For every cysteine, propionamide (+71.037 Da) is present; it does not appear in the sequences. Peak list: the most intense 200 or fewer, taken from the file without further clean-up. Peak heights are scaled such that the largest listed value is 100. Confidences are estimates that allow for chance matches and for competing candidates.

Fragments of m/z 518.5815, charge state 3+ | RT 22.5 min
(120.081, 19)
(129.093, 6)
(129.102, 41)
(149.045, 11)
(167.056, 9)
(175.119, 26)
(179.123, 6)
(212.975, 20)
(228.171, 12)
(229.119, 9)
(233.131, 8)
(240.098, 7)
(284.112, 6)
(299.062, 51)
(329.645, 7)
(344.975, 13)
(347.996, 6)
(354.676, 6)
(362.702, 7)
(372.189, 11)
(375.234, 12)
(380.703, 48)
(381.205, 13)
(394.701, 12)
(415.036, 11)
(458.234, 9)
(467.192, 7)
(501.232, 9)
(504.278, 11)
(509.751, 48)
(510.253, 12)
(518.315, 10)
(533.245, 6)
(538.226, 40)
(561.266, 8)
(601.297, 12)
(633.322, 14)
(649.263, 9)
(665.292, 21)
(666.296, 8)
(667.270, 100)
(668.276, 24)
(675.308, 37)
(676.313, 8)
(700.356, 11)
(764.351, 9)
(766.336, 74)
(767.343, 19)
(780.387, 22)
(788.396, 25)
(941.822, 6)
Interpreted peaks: 175.12 y1, 467.19 y3, 538.23 y4, 667.27 y5, 766.34 y6, 228.17 b2, 561.27 b5, 675.31 b6, 788.40 b7, 394.70 b7++, 649.26 y5-H2O, 329.65 b6-NH3++, 229.12 int. VE, 668.28 y5 isotope, 676.31 b6 isotope, 767.34 y6 isotope
Leading candidate: VKEGM(+15.99)NIVEAM(+31.99)ER
Reliability: 85%
PTMs: oxidation on M5 and dioxidation on M11 | Formula: C62H108N18O24S2 | Calculated monoisotopic mass: 1552.7225 Da | Precursor error: +0.1 ppm | Backbone bonds with an ion: 8 of 12 | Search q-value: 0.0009 | Stretches of unproven order: V1-K2, E3-M5, M11-E12

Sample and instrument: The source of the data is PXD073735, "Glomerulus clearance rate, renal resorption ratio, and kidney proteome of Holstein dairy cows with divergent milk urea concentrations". The sample comes from Bos taurus. Sample conditions: strain: German Holstein; material: kidney cortex and medulla; medium: total mixed ration, 15% crude protein. The peptides result from digestion with trypsin. Instrument | Q Exactive HF.